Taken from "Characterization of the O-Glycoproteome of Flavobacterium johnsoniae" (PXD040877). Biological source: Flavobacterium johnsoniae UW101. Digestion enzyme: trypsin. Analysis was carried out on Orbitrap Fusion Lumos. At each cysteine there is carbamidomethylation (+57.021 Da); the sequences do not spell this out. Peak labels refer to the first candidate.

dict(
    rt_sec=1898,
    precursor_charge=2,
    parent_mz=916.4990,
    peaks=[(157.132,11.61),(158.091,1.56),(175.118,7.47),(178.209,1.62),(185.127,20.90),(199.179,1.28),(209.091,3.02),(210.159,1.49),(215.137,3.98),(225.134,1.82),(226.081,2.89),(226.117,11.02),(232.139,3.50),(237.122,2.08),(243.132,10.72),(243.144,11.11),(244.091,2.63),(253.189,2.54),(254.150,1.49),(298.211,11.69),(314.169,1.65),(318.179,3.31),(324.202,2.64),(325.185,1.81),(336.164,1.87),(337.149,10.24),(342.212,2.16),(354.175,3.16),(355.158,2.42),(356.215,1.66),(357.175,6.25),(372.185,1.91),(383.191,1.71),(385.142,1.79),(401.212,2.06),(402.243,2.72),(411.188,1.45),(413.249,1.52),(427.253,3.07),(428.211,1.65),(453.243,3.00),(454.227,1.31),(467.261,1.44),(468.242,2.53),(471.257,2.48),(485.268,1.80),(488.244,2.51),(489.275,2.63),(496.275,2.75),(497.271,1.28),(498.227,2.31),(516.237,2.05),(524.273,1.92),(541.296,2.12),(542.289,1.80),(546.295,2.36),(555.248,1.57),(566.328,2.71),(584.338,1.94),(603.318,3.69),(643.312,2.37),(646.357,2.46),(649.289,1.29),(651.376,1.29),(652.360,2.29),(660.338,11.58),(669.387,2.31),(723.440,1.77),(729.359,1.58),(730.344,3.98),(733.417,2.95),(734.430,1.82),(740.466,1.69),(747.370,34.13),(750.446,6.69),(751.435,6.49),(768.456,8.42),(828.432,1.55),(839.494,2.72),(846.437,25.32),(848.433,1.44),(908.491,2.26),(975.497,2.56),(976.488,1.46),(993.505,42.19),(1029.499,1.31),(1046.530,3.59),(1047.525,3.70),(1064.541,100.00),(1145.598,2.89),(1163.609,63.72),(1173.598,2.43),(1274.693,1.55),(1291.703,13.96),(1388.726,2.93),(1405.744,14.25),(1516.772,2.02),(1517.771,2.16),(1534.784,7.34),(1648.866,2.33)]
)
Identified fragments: 175.118 (y1 +R); 232.139 (y2 +G); 402.243 (y4 +GI); 489.275 (y5 +S); 546.295 (y6 +G); 603.318 (y7 +G); 660.338 (y8 +G); 747.370 (y9 +S); 846.437 (y10 +V); 993.505 (y11 +F); 1064.541 (y12 +A); 1163.609 (y13 +V); 1291.703 (y14 +K); 646.357 (y14++); 1405.744 (y15 +N); 1534.784 (y16 +E); 185.127 (b2 +AL); 298.211 (b3 +L); 427.253 (b4 +E); 541.296 (b5 +N); 669.387 (b6 +K); 768.456 (b7 +V); 839.494 (b8 +A); 158.091 (y1-NH3); 643.312 (y8-NH3); 729.359 (y9-H2O); 730.344 (y9-NH3); 828.432 (y10-H2O); 975.497 (y11-H2O); 1046.530 (y12-H2O); 1145.598 (y13-H2O); 1388.726 (y15-NH3); 1516.772 (y16-H2O); 1517.771 (y16-NH3); 524.273 (b5-NH3); 651.376 (b6-H2O); 652.360 (b6-NH3); 750.446 (b7-H2O); 751.435 (b7-NH3); 485.268 (b9-NH3++); 157.132 (a2); 740.466 (a7); 215.137 (int LE-CO); 226.081 (int EN-H2O); 243.132 (int LE); 243.144 (int NK); 244.091 (int EN); 318.179 (int VAF); 342.212 (int NKV); 354.175 (int ENK-H2O); 356.215 (int LLE); 357.175 (int LEN); 372.185 (int ENK); 413.249 (int NKVA); 471.257 (int ENKV); 1047.525 (y12-H2O 13C)
Best hit: ALLENKVAFVSGGGSGIGR
Confidence in the match: 99%
Runners-up: nothing close
Bond coverage: 16 of 18; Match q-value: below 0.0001; Protein: Short-chain dehydrogenase/reductase SDR (Fjoh_0075, A5FNW1); Location: 2-20; Species: Flavobacterium johnsoniae; Observed mass: 1830.983 Da